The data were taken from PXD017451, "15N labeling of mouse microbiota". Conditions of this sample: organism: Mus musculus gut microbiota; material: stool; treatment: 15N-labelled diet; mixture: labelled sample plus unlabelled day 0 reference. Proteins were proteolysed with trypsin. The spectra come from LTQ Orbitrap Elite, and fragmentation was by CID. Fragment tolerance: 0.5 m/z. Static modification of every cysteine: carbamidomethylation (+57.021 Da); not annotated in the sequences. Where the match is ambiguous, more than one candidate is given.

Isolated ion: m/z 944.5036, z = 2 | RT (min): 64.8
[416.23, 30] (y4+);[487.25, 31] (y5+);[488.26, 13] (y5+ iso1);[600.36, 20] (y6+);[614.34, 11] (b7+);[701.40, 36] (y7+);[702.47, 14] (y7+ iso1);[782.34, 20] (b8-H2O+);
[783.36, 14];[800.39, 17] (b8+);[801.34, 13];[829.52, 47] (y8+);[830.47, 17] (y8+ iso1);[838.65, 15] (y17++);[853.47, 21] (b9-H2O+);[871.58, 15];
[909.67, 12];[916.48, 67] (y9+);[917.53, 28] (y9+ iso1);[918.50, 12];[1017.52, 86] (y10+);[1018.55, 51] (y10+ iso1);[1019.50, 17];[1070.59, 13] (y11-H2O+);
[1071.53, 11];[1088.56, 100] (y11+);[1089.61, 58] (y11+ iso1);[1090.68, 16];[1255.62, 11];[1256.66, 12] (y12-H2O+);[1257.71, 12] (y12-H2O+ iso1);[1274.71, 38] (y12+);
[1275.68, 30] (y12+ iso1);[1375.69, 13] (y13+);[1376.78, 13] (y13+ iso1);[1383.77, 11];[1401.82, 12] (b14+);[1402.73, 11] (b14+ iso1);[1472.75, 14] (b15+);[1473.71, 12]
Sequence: VLGGADTWATSQTLAGALR - near certain
Formula: C82H134N24O27
Calculated mass: 1886.9850 Da
Explained intensity: 86%
Cleavages seen: 11 of 18
Measured neutral mass: 1886.993 Da